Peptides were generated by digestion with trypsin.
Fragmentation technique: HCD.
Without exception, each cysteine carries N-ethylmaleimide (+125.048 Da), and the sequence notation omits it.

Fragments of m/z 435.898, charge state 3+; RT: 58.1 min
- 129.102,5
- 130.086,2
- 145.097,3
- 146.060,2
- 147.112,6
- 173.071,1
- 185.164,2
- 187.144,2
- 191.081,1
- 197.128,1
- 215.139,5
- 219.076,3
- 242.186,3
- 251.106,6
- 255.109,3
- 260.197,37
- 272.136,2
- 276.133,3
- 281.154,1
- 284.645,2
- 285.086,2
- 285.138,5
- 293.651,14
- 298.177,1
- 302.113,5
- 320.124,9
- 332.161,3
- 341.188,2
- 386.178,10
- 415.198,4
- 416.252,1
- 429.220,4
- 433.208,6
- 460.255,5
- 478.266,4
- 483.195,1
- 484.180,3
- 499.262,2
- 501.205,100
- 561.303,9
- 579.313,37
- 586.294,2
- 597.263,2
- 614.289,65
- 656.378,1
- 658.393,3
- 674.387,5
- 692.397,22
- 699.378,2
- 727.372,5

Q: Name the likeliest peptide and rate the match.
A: DRNDLITW[Dioxidation]LK (good)

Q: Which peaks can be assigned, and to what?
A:
ion	m/z
y1-H2O	129.102
y1-NH3	130.086
y1	147.112
internal IT-CO	187.144
internal IT-H2O	197.128
internal IT	215.139
y2-H2O	242.186
b4^2+	251.106
b2-NH3	255.109
y2	260.197
b2	272.136
y4-H2O^2+	281.154
internal TW[Dioxidation]-H2O	302.113
internal TW[Dioxidation]	320.124
internal W[Dioxidation]L	332.161
b3	386.178
internal ITW[Dioxidation]-H2O	415.198
internal ITW[Dioxidation]	433.208
y3-H2O	460.255
y3	478.266
b4-H2O	483.195
b4-NH3	484.180
internal RNDL	499.262
b4	501.205
y4-H2O	561.303
y4	579.313
a5	586.294
b5-NH3	597.263
b5	614.289
y5-H2O	674.387
y5	692.397
a6	699.378
b6	727.372

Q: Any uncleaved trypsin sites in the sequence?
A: 1 altogether: after R2.